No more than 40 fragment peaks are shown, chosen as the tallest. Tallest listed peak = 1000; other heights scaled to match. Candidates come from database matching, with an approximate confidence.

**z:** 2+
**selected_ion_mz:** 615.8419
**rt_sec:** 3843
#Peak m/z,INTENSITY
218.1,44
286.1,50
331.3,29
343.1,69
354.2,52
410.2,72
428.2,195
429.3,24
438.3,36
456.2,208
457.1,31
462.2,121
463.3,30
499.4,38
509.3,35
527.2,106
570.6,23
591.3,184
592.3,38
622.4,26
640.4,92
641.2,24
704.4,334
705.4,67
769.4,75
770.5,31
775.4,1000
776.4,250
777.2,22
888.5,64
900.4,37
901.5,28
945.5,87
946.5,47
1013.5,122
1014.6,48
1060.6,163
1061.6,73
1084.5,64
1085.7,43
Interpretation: GIDGIALEMLAK (secure)
Chemical formula: C54H95N13O17S
Precursor error: +0.2 ppm
Matched intensity: 95%
Source protein: Chaperonin alpha subunit (TCDM_04101, V5B209)
Residues: 277-288
Species: Trypanosoma cruzi
Observed mass: 1229.669 Da
Stretches of unproven order: G1-I2
Fragment assignments: 775.4 (y7); 704.4 (y6); 776.4 (y7 13C); 456.2 (b5); 428.2 (a5); 591.3 (y5); 1060.6 (y10); 1013.5 (b10); 462.2 (y4); 527.2 (b6); 640.4 (b7); 945.5 (y9); 769.4 (b8); 1061.6 (y10 13C); 343.1 (b4); 705.4 (y6 13C); 888.5 (y8); 1084.5 (b11); 286.1 (b3); 1014.6 (b10 13C); 946.5 (y9 13C); 218.1 (y2); 1085.7 (b11 13C); 592.3 (y5 13C); 499.4 (a6); 900.4 (b9); 438.3 (b5-H2O); 509.3 (b6-H2O); 457.1 (b5 13C); 770.5 (b8 13C); 463.3 (y4 13C); 331.3 (y3); 622.4 (b7-H2O); 641.2 (b7 13C)

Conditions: The sample was prepared from Trypanosoma cruzi Dm28c. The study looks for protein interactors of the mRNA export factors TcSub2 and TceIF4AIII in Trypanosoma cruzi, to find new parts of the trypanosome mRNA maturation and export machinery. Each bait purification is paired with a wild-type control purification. Sample conditions: strain: Dm28c; genotype: wild type. Proteins were proteolysed with trypsin. The instrument used was LTQ Orbitrap XL ETD. Low-resolution MS/MS; allow 0.5 m/z on fragment masses.